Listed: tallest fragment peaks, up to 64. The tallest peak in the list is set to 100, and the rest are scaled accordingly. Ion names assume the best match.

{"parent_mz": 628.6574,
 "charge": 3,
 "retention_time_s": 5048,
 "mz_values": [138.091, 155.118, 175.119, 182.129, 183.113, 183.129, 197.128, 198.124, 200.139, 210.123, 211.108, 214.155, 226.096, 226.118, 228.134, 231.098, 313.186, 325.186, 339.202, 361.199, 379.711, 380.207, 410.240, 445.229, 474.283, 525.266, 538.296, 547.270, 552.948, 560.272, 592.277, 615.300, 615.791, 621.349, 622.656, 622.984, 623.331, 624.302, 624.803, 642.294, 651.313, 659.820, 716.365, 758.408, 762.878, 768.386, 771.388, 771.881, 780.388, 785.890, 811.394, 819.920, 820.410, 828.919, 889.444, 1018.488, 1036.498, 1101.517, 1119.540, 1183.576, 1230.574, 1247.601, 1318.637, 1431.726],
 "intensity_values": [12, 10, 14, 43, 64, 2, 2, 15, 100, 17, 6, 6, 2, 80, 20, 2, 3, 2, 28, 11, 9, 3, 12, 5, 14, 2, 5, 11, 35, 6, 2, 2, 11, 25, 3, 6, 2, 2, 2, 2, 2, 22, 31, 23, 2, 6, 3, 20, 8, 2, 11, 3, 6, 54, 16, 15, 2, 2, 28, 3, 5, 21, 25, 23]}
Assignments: y1 (175.12), int(VP) (197.13), int(PQ-CO) (198.12), a2 (200.14), b2-H2O (210.12), b2-NH3 (211.11), int(PQ) (226.12), b2 (228.13), int(TE) (231.10), int(QLA) (313.19), b3 (325.19), int(PQL) (339.20), y2 (361.20), y5++ (379.71), int(PQLA) (410.24), y6++ (445.23), y3 (474.28), int(PQLAQ) (538.30), y13+++ (552.95), y8++ (560.27), y9-H2O++ (615.30), y9-NH3++ (615.79), y4 (621.35), parent-H2O+++ (622.66), parent-NH3+++ (622.98), y9++ (624.30), y9++ M+1 (624.80), y10-NH3++ (651.31), y10++ (659.82), y11++ (716.37), y5 (758.41), y12-H2O++ (771.39), y12-NH3++ (771.88), y12++ (780.39), y13-H2O++ (819.92), y13-NH3++ (820.41), y13++ (828.92), y6 (889.44), y7 (1018.49), y8-H2O (1101.52), y8 (1119.54), y9-NH3 (1230.57), y9 (1247.60), y10 (1318.64), y11 (1431.73)
Proposed sequence: QVPQLAQTEMHFLWR
Estimated confidence: secure
Molecular formula: C86H130N24O22S; Monoisotopic mass: 1882.9512 Da; Mass error: -0.5 ppm; Explained intensity: 80%; Backbone bonds with an ion: 13 of 14; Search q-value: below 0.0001; Source protein: NADH dehydrogenase subunit L (Pden_2233, A1B481); Protein positions: 205-219; Protein's organism: Paracoccus denitrificans; Observed mass: 1882.950 Da

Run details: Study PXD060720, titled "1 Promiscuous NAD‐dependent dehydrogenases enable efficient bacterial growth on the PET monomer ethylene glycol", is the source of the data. Sampled organism(s): Paracoccus denitrificans SD1. Sample conditions: material: cells. Digested with trypsin. Instrument = Orbitrap Exploris 480; fragmentation = HCD.